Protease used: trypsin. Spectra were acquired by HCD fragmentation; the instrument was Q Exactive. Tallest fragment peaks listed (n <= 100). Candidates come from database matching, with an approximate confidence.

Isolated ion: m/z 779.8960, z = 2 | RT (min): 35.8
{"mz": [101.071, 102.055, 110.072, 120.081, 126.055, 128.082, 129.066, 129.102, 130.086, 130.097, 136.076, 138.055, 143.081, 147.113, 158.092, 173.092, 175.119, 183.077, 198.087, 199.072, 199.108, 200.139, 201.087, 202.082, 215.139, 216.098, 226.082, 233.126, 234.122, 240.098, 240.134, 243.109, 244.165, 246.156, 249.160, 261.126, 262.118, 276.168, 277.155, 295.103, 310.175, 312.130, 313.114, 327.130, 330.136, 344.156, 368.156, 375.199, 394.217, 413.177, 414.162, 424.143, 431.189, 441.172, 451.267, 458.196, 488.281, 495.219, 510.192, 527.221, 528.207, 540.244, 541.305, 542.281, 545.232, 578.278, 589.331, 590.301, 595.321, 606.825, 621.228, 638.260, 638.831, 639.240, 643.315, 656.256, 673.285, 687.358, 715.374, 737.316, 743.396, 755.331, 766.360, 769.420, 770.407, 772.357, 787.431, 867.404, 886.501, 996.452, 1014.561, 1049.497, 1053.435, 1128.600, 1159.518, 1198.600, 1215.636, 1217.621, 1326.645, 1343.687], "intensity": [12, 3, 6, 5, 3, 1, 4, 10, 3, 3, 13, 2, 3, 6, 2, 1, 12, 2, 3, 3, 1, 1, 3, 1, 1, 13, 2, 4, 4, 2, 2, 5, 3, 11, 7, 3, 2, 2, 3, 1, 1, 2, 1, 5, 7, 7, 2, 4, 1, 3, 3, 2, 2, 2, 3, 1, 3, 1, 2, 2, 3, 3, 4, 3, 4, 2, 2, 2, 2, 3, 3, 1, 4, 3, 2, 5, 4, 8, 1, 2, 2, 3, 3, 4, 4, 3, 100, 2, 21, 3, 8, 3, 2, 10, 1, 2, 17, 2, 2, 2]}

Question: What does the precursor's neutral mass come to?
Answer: The calculation (m/z − 1.00728) × 2 returns 1557.777 Da.

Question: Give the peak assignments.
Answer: 101.071 (immonium Q), 102.055 (immonium E), 158.092 (y1-NH3), 173.092 (internal EA-CO), 175.119 (y1), 183.077 (internal EA-H2O), 198.087 (b2-H2O), 199.072 (b2-NH3), 199.108 (internal PT), 201.087 (internal EA), 202.082 (internal SN), 215.139 (internal TL), 216.098 (b2), 243.109 (internal NQ), 246.156 (y2), 327.130 (b3-NH3), 344.156 (b3), 375.199 (y3), 394.217 (y7++), 413.177 (b4-H2O), 414.162 (b4-NH3), 431.189 (b4), 458.196 (internal QSNQ), 488.281 (y4), 527.221 (b5-H2O), 528.207 (b5-NH3), 542.281 (internal PTTLE), 545.232 (b5), 589.331 (y5), 673.285 (b6), 755.331 (b7-NH3), 769.420 (y7-H2O), 770.407 (y7-NH3), 772.357 (b7), 787.431 (y7), 886.501 (y8), 1014.561 (y9), 1128.600 (y10), 1198.600 (y11-NH3), 1215.636 (y11), 1343.687 (y12)

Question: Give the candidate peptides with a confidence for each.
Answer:
#1 TNQSNQVPTTLEAR - 0.99

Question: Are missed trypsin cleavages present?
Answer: Missed sites: 0.